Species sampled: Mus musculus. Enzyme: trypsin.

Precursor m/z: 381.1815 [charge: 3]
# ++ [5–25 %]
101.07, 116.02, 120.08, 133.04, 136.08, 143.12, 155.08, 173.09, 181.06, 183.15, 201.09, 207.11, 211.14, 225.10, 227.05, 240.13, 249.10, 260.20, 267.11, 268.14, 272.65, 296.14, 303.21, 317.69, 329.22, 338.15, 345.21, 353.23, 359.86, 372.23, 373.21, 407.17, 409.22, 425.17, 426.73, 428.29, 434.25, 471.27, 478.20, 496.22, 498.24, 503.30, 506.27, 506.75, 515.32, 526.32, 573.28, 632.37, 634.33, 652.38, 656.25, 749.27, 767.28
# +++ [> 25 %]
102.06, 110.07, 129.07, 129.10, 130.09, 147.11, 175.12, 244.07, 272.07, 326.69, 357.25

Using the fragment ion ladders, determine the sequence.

The precursor at m/z 381.1815, charge 3+, has a neutral mass of 1140.523 Da.

Here is the y series, read from the C-terminus and starting from water plus a proton (19.018):
y1 147.11: +128.09 = K
y2 260.20: +113.09 = L/I
y3 357.25: +97.05 = P
y4 428.29: +71.04 = A
y5 515.32: +87.03 = S
y6 652.38: +137.06 = H
From the last y ion up to MH+: 489.15 = an unresolved gap

The steps fix [gap 489.15]HSAPLK, where a mass stands for residues that they leave open. L = Leu or Ile.

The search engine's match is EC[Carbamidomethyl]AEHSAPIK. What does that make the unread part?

Gap 489.15 -> EC[Carbamidomethyl]AE (489.153)
The whole peptide comes to 1140.523 Da, against 1140.523 measured.

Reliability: 99%
Fragment assignments:
102.06  a1+
110.07  immonium H
129.10  y1-H2O+
130.09  y1-NH3+
133.04  immonium C(cam)
147.11  y1+
260.20  y2+
272.07  b2-H2O+
296.14  internal HSA
317.69  y6-H2O++
326.69  y6++
338.15  internal AEH
357.25  y3+
426.73  y8++
428.29  y4+
498.24  y9-NH3++
506.75  y9++
515.32  y5+
652.38  y6+
767.28  b7-H2O+